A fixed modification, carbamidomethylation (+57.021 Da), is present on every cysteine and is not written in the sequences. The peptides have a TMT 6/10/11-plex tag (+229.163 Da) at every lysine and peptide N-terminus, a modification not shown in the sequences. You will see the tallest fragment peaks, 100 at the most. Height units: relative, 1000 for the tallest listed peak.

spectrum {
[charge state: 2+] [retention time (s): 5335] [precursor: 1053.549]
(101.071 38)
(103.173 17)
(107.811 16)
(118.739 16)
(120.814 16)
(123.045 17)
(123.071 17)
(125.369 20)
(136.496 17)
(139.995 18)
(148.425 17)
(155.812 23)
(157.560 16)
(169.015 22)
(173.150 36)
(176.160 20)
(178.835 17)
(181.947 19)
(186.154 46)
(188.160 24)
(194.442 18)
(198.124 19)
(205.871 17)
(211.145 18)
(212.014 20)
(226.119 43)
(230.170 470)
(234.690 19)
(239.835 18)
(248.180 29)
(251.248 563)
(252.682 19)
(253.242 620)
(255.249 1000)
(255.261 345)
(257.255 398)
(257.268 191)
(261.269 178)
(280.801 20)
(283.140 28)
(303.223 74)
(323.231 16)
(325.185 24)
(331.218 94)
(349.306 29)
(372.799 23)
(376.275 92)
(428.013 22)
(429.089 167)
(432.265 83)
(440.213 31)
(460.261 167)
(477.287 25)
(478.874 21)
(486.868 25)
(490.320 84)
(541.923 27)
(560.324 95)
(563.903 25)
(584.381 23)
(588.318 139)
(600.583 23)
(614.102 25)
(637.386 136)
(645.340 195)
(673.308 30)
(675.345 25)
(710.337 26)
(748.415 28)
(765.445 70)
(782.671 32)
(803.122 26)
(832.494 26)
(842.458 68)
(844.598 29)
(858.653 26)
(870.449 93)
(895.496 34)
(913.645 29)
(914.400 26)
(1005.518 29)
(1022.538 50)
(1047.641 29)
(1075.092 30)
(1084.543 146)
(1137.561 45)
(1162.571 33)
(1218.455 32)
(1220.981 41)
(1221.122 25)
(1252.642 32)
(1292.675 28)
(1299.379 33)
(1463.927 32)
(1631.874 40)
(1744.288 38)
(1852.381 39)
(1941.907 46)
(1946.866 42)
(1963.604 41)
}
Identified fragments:
230.170: intact tag
645.340: b4
460.261: b2
1084.543: b8
588.318: b3
637.386: y3
560.324: a3
331.218: b1
870.449: b6
376.275: y1
490.320: y2
432.265: a2
303.223: a1
765.445: y4
842.458: a6
1022.538: y6
101.071: Imm-Q
440.213: int(PQVD)
1005.518: y6-NH3
283.140: int(QGP)
748.415: y4-NH3
325.185: int(PQV)
Likeliest peptide: TEQGPQVDQEQFNK
Confidence in the match: very strong, 99%
Competing matches: none
Modified residues: only the fixed ones | Monoisotopic mass: 2105.0795 Da | Backbone bonds with an ion: 10 of 13 | Protein: aldehyde dehydrogenase (NAD(+)) (A0A3Q2D3U8) | Stretches of unproven order: P5-Q6, V7-D8, Q9-E10

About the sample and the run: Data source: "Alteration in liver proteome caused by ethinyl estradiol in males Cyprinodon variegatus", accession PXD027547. Sample: Cyprinodon variegatus. Sample details: run type: fraction series; material: liver; sex: male; TMT mix: 5 ethinyl estradiol 100 ng/L pools and 5 solvent control (DMSO) pools; time: 7 days exposure. Digestion was done with trypsin. MS instrument: LTQ Orbitrap Elite.